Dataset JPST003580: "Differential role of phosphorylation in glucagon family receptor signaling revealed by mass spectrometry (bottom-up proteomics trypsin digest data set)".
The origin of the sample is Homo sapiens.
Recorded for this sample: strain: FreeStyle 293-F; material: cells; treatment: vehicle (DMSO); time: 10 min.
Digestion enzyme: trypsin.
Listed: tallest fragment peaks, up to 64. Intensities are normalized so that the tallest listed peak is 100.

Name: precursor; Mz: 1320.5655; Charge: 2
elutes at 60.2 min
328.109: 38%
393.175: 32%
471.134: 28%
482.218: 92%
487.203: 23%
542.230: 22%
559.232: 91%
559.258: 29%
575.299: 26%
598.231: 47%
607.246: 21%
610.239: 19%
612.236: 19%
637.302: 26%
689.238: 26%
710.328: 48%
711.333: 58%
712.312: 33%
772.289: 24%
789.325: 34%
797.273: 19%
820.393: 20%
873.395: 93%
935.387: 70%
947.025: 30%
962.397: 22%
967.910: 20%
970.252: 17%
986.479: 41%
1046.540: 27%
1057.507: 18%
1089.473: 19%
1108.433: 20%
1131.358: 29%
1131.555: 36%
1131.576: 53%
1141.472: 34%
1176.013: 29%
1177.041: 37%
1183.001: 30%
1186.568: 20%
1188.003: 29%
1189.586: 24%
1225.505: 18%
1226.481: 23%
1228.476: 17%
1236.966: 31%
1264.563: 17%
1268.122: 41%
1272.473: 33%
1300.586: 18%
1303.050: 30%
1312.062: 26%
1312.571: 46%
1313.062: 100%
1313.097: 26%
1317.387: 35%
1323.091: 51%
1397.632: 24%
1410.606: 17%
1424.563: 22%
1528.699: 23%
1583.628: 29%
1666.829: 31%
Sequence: VENTDETYC[Carbamidomethyl]IDNEALYDIC[Carbamidomethyl]FR
How sure: confident, 99%
Formula: C112H166N28O42S2; Calculated mass: 2639.1156 Da; Intensity explained: 36%; Bonds covered: 11 of 20; Precursor neutral mass: 2639.116 Da; Residues whose order the peaks leave open: V1-D5, E6-T7, Y8-C9, D17-I18, C19-R21
Peaks accounted for: 482.218 -> y3, 559.232 -> b5, 710.328 -> y5, 772.289 -> b7-NH3, 789.325 -> b7, 873.395 -> y6, 967.910 -> y15-H2O 2+, 986.479 -> y7, 1057.507 -> y8, 1186.568 -> y9, 1225.505 -> b10, 1300.586 -> y10, 1312.062 -> parent-NH3 2+, 1312.571 -> parent-NH3 2+ isotope, 1313.062 -> parent-NH3 2+ 2nd isotope, 1397.632 -> y11-H2O, 1528.699 -> y12, 1583.628 -> b13